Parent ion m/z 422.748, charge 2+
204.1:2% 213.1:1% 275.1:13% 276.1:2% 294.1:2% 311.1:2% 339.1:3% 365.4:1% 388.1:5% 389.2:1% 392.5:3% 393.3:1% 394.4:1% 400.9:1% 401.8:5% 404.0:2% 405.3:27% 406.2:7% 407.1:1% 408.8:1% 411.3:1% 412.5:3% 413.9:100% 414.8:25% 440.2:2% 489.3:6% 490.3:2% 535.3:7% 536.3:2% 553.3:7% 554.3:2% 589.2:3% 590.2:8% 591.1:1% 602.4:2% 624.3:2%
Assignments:
204.1 → y2 +GK
275.1 → y3 +A
489.3 → y5 +TI
339.1 → b3-NH3
440.2 → b4-NH3
553.3 → b5-NH3
624.3 → b6-NH3
413.9 → precursor-H2O^2+
490.3 → y5 13C
554.3 → b5-NH3 13C
Match: QNITIAGK
Est. probability: 99%
Elemental formula: C36H65N11O12
Calculated mass: 843.4814 Da
Matched intensity: 54%
Bond coverage: 3 of 7
Observed mass: 843.481 Da

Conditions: The study's record names Streptococcus agalactiae FSL S3-026 and Streptococcus dysgalactiae subsp. equisimilis SK1249. Protease used: trypsin. Fragments were measured at unit resolution, so match them within 0.5 m/z.